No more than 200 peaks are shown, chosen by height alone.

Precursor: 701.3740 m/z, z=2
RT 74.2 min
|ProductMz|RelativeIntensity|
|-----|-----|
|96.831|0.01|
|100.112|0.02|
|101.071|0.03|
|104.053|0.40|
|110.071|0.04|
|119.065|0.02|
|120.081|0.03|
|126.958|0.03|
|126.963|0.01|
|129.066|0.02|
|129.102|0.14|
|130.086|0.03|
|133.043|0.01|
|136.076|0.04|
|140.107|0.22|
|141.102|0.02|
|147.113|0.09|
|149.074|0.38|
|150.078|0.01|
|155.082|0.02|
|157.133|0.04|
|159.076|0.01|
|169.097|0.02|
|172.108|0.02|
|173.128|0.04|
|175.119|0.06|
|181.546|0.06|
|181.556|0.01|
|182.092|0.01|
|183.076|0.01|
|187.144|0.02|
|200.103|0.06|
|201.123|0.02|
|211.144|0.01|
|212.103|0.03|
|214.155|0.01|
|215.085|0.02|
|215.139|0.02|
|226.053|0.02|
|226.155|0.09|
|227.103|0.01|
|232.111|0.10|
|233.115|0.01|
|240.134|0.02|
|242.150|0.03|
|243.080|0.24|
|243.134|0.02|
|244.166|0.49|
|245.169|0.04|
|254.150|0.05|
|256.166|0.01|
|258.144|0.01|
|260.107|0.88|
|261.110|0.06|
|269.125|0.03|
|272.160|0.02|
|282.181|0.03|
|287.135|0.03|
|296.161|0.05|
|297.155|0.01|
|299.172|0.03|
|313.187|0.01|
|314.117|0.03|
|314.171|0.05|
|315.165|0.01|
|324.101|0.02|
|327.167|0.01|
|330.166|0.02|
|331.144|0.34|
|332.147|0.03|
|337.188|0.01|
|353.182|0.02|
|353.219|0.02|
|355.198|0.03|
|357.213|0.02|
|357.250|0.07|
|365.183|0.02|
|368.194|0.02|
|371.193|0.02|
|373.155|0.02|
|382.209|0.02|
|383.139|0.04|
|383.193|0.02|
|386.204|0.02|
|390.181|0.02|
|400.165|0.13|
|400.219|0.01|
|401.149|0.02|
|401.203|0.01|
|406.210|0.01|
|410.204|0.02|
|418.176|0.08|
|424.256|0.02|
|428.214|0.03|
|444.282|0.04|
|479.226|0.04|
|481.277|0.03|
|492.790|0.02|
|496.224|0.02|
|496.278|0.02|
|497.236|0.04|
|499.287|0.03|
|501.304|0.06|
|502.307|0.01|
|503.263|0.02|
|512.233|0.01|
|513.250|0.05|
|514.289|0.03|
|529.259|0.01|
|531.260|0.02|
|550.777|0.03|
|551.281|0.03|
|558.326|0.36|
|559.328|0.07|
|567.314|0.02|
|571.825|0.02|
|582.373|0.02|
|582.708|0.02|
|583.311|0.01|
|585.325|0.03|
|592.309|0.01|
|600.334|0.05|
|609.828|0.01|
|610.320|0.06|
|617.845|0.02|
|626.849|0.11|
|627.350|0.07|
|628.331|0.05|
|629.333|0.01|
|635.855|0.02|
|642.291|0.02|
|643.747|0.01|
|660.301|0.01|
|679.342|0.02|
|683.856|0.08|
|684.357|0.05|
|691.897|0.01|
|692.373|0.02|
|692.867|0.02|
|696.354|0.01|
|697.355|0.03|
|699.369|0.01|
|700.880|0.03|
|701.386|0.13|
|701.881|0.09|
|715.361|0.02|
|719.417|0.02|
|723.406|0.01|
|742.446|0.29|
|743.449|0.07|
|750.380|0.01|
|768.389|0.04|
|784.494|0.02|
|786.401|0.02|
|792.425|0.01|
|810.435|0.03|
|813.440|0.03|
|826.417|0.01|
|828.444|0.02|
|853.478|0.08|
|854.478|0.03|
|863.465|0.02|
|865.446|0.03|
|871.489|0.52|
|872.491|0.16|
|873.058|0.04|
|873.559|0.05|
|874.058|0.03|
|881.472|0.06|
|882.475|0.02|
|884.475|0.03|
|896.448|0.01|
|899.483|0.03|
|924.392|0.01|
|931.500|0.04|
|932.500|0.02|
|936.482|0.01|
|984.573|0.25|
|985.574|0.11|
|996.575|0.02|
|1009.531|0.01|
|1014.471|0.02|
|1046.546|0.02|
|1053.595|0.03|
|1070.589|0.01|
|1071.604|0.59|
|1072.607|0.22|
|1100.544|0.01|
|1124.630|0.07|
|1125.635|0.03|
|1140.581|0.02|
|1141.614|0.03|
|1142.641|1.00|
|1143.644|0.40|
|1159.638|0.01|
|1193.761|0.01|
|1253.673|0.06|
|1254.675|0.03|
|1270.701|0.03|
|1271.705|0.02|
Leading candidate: MQASIEK[Propionyl]GGSLPK
Certainty: fairly high
Also possible: none found
Mods: propionylation on K7; Precursor error: +0.1 ppm; Matched intensity: 73%; Bonds covered: 12 of 12; Protein: Nucleophosmin (NPM1, P06748); Location: 251-263; Precursor neutral mass: 1400.733 Da; Stretches of unproven order: none
Peak labels:
- immonium Q, 101.071
- immonium M, 104.053
- y_1-H2O, 129.102
- y_1-NH3, 130.086
- y_1, 147.113
- int. AS, 159.076
- int. QA-CO, 172.108
- int. SI-CO, 173.128
- int. QA, 200.103
- int. SI, 201.123
- int. LP, 211.144
- int. K[Propionyl]G-CO, 214.155
- int. IE-CO, 215.139
- y_2-H2O, 226.155
- a_2, 232.111
- a_2 13C, 233.115
- int. GSL-H2O, 240.134
- int. K[Propionyl]G, 242.150
- b_2-NH3, 243.080
- int. IE, 243.134
- y_2, 244.166
- y_2 13C, 245.169
- int. ASI-H2O, 254.150
- int. GSL, 258.144
- b_2, 260.107
- b_2 13C, 261.110
- int. QAS-H2O, 269.125
- int. ASI, 272.160
- int. QAS, 287.135
- int. EK[Propionyl]-H2O, 296.161
- int. K[Propionyl]GG, 299.172
- b_3-NH3, 314.117
- int. EK[Propionyl], 314.171
- int. GGSL, 315.165
- int. SIE, 330.166
- b_3, 331.144
- b_3 13C, 332.147
- int. EK[Propionyl]G-H2O, 353.182
- int. GSLP, 355.198
- y_3, 357.250
- int. EK[Propionyl]G, 371.193
- int. K[Propionyl]GGS, 386.204
- a_4, 390.181
- b_4-H2O, 400.165
- int. QASI, 400.219
- b_4-NH3, 401.149
- int. ASIE, 401.203
- b_4, 418.176
- int. EK[Propionyl]GG, 428.214
- y_4, 444.282
- y_9(2+), 492.790
- y_5, 501.304
- y_5 13C, 502.307
- a_5, 503.263
- b_5-H2O, 513.250
- int. SIEK[Propionyl], 514.289
- b_5, 531.260
- y_6, 558.326
- y_6 13C, 559.328
- y_11(2+), 571.825
- y_12-H2O(2+), 626.849
- y_12-H2O(2+) 13C, 627.350
- y_12(2+), 635.855
- b_6-H2O, 642.291
- b_6, 660.301
- prec-H2O(2+), 692.373
- prec-NH3(2+), 692.867
- y_7, 742.446
- y_7 13C, 743.449
- b_7-H2O, 826.417
- y_8-H2O, 853.478
- y_8-H2O 13C, 854.478
- y_8, 871.489
- y_8 13C, 872.491
- y_9, 984.573
- y_9 13C, 985.574
- y_10-H2O, 1053.595
- y_10, 1071.604
- y_10 13C, 1072.607
- y_11-H2O, 1124.630
- y_11-H2O 13C, 1125.635
- b_11-H2O, 1140.581
- y_11, 1142.641
- y_11 13C, 1143.644
- y_12-NH3, 1253.673
- y_12-NH3 13C, 1254.675
- y_12, 1270.701
- y_12 13C, 1271.705

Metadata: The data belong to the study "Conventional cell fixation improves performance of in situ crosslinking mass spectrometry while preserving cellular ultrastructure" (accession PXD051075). Organisms in this study: Escherichia coli and Homo sapiens. Recorded for this sample: strain: A549; material: cells; treatment: 4% formaldehyde fixation; dose: 1 mM labeling reagent; time: 30 min labeling; medium: Ham's F-12K with 10% FBS. Digestion: trypsin. Acquisition details: instrument Orbitrap Eclipse, fragmentation HCD.